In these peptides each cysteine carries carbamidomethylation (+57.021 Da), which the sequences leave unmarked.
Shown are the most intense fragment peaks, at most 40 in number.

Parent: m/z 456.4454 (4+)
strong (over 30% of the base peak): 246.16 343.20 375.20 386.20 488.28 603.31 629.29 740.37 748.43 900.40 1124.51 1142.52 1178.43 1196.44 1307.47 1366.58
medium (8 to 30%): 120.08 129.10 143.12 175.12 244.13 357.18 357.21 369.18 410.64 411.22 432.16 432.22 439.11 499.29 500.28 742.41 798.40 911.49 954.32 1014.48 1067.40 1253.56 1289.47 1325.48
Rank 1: KQELEEICHDLEAR with an iron(III) ion in place of three protons (+52.911 Da); the site is not settled (90%)
Protein: Myosin-9 (Myh9, Q8VDD5) | Position in protein: 910-923 | Taxon: Mus musculus
Labelled peaks:
175.12	y1
246.16	y2
375.20	y3
488.28	y4
603.31	y5
740.37	y6
900.40	y7
1142.52	y9
439.11	b3
1124.51	y9-H2O
1253.56	y10-H2O
120.08	b2-H2O(2+)

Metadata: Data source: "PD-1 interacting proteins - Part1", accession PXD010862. Sample organism: Mus musculus. Digestion of the proteins employed trypsin. Instrument of acquisition: Orbitrap Fusion Lumos. The software merged each recognised isotope cluster into one peak at charge 1.